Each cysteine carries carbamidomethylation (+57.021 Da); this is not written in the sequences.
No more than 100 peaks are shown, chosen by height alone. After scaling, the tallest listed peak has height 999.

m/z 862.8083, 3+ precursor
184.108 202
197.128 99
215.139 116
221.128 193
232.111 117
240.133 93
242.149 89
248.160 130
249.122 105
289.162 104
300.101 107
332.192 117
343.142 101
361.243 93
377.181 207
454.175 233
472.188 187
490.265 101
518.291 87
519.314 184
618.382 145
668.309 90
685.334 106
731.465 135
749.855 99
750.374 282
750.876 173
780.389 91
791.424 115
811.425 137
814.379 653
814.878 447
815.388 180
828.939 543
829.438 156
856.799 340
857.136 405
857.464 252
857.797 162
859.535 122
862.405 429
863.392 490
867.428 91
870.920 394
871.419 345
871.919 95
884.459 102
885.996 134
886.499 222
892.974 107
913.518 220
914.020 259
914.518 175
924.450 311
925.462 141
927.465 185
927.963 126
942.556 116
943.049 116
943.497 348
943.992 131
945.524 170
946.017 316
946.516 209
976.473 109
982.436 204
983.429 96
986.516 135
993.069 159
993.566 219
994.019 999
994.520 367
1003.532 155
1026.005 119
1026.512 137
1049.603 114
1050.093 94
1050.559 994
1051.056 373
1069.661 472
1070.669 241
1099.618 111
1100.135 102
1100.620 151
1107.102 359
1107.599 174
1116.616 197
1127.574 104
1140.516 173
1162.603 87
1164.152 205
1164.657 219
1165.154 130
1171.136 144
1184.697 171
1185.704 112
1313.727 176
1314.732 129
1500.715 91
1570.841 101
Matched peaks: 248.160 = y2 +TK, 361.243 = y3 +L, 519.314 = y5 +SA, 618.382 = y6 +V, 731.465 = y7 +I, 859.535 = y8 +Q, 1069.661 = y10 +PL, 1184.697 = y11 +D, 1313.727 = y12 +E, 1570.841 = y14 +EK, 885.996 = y16++ +SI, 993.069 = y18++ +TI, 1049.603 = y19++ +L, 1100.135 = y20++ +T, 1164.152 = y22++ +GA, 300.101 = b3-NH3, 472.188 = b5-NH3, 685.334 = b7-H2O, 1127.574 = b11-H2O, 1500.715 = b14-NH3, 750.374 = b14-H2O++, 232.111 = a2, 856.799 = precursor-H2O+++, 750.876 = b14-H2O++ iso1, 857.136 = precursor-H2O+++ iso1, 857.464 = precursor-H2O+++ iso2, 857.797 = precursor-H2O+++ iso3, 886.499 = y16++ iso1, 993.566 = y18++ iso1, 1070.669 = y10 iso1, 1164.657 = y22++ iso1, 1165.154 = y22++ iso2, 1185.704 = y11 iso1, 1314.732 = y12 iso1
Ranking: {"QMGATLTISIEKEDPLQIVSALTK": 0.99}
Molecular formula: C113H196N28O38S; Calculated mass: 2585.3986 Da; Mass error: +1.7 ppm; Explained intensity: 30%; Bond coverage: 15 of 23; From protein: L-threonine 3-dehydrogenase (tdh, A0ABM5LWF4); Protein's organism: Bacillus atrophaeus; Stretches of unproven order: Q1-M2, G3-A4, T7-I8, S9-I10, E11-K12, P15-L16, S20-A21, T23-K24

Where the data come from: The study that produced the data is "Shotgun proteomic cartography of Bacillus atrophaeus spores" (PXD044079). Sample species: Bacillus atrophaeus ATCC 9372. Recorded for this sample: strain: ATCC 9372; material: spores; extract: SDS-PAGE single band, trypsin digest. The peptides come from proteins digested with trypsin. The instrument used was Q Exactive HF.